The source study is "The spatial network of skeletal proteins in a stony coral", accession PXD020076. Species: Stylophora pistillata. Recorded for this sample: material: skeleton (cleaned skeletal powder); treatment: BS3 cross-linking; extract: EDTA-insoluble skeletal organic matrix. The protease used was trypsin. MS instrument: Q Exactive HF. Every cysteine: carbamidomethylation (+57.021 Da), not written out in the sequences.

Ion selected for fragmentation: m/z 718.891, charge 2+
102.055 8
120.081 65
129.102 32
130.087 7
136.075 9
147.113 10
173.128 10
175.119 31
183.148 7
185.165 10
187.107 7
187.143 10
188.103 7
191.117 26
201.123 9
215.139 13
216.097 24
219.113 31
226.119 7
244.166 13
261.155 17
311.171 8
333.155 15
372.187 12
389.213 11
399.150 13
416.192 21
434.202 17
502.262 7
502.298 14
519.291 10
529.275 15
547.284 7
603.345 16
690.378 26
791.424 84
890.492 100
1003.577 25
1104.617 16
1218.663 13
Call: FANTLVTSTLQNK
Match confidence: 0.99
Other candidates: n/a
Modified residues: none
Molecular formula: C63H105N17O21
Theoretical neutral mass: 1435.7671 Da
Explained intensity: 85%
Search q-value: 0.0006
Protein match: Inter-alpha-trypsin inhibitor heavy chain H4 (ITIH4, A0A2B4SDJ3)
Position in protein: 79-91
Organism: Stylophora pistillata
Peak identities: Imm-F (120.081); y1-18 (129.102); y1-17 (130.087); y1 (147.113); internal VT-28 (173.128); internal TL-28 (187.143); internal NT-28 (188.103); a2 (191.117); internal VT (201.123); internal TL (215.139); internal NT (216.097); b2 (219.113); y2 (261.155); b3 (333.155); y3-17 (372.187); y3 (389.213); b4-18 (416.192); b4 (434.202); y4 (502.298); a5 (519.291); b5-18 (529.275); b5 (547.284); y5 (603.345); y6 (690.378); y7 (791.424); y8 (890.492); y9 (1003.577); y10 (1104.617); y11 (1218.663)